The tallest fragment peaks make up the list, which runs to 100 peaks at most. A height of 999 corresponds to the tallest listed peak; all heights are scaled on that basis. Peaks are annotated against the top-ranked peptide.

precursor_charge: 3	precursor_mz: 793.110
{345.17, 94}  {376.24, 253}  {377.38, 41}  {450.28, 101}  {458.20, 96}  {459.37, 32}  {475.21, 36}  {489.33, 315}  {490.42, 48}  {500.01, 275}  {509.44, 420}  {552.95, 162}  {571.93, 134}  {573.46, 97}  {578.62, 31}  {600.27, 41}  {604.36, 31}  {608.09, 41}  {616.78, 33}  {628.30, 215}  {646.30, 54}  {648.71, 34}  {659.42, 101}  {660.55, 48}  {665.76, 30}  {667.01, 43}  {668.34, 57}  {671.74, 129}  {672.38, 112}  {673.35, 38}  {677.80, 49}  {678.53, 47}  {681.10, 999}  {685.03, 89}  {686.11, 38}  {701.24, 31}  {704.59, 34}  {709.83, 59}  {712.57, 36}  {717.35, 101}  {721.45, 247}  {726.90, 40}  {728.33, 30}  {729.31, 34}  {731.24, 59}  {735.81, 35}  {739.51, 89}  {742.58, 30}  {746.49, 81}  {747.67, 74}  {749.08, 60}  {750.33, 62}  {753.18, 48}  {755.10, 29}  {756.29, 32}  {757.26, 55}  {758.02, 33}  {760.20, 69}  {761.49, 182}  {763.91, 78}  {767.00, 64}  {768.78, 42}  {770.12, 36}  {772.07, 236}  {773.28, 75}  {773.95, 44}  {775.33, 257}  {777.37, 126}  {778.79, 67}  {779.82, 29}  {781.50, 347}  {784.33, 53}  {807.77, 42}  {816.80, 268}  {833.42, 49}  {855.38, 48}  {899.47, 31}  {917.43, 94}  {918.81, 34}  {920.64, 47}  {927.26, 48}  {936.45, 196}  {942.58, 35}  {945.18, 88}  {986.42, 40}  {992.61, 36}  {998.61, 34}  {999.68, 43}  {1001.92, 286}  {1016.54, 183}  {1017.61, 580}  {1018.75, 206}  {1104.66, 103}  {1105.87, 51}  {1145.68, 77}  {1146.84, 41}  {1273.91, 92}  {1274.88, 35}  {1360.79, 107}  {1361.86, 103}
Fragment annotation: 376.24 -> y1, 489.33 -> y2, 659.42 -> y3, 746.49 -> y4, 920.64 -> y6, 1017.61 -> y7, 509.44 -> y7++, 1104.66 -> y8, 552.95 -> y8++, 781.50 -> y12++, 604.36 -> b4, 717.35 -> b5, 917.43 -> b7, 1016.54 -> b8, 1145.68 -> b9, 573.46 -> b9++, 1360.79 -> b11, 681.10 -> b11++, 816.80 -> b14++, 945.18 -> b16++, 1001.92 -> b17++, 899.47 -> b7-H2O, 998.61 -> b8-H2O, 628.30 -> b10-H2O++, 936.45 -> b16-NH3++ or b16-H2O++, 377.38 -> y1 isotope, 490.42 -> y2 isotope, 660.55 -> y3 isotope, 1018.75 -> y7 isotope, 1146.84 -> b9 isotope, 1361.86 -> b11 isotope
Ranked matches: {"(tmt)-TDTGIVTVEQSPSSSK(ac)LK(tmt)": "99%"}
Calculated mass: 2376.3154 Da
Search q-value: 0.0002
Protein: Biorientation of chromosomes in cell division protein 1-like 1 (BOD1L1, Q8NFC6)
Precursor neutral mass: 2376.308 Da

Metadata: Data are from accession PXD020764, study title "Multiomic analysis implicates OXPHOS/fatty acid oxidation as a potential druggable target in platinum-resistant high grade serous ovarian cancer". The specimen is from Homo sapiens. Recorded for this sample: material: cells; health: high grade serous ovarian cancer; extract: acetyl-lysine peptide enrichment (acetylome); multiplexed conditions: cell line pairs (platinum-sensitive and resistant), carboplatin 8 h, 24 h or vehicle, plus bridge channel. Protease: trypsin. Acquisition: CID on Orbitrap Fusion. Fragments were measured at unit resolution, so match them within 0.5 m/z.